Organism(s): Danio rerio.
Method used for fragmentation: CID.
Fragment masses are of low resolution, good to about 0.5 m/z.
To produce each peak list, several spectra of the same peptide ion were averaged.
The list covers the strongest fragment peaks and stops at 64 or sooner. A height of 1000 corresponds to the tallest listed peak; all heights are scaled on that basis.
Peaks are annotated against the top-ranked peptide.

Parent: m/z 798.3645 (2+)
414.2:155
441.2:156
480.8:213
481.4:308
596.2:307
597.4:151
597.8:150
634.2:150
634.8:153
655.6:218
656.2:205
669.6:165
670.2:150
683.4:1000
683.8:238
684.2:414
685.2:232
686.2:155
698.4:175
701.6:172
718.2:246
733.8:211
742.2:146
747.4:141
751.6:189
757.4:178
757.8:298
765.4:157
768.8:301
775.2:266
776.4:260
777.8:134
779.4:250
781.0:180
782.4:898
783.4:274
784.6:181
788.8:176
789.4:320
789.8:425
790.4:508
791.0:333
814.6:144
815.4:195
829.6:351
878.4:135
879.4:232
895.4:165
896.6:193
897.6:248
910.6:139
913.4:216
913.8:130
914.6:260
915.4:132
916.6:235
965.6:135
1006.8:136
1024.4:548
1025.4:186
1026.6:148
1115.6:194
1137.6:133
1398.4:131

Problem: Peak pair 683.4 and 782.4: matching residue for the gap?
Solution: The interval measures 99.0 and matches valine (V), residue mass 99.1.

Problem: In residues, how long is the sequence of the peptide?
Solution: 14 residues in total.

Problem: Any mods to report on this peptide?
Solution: Reportable modification: yes; carbamidomethylation on C11.

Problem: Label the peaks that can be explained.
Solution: 481.4 y4, 596.2 y5 +D, 683.4 y6 +S, 782.4 y7 +V, 910.6 y8 +Q, 1024.4 y9 +N, 1137.6 y10 +L, 698.4 y12^2 +EE, 814.6 b7, 913.4 b8 +V, 1115.6 b10 +SD, 765.4 y7-NH3, 441.2 b4-H2O, 789.8 precursor-H2O^2, 783.4 y7+i, 1025.4 y9+i

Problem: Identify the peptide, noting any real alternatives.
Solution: ISEELNQVSDC(+57.02)SSK
How sure: high, 99%
Lower-ranked matches: nothing close

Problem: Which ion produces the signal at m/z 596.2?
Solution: The ion y5 accounts for m/z 596.2: the last 5 residues (DCSSK), charge 1+.

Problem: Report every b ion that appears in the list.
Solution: b7, b8 and b10.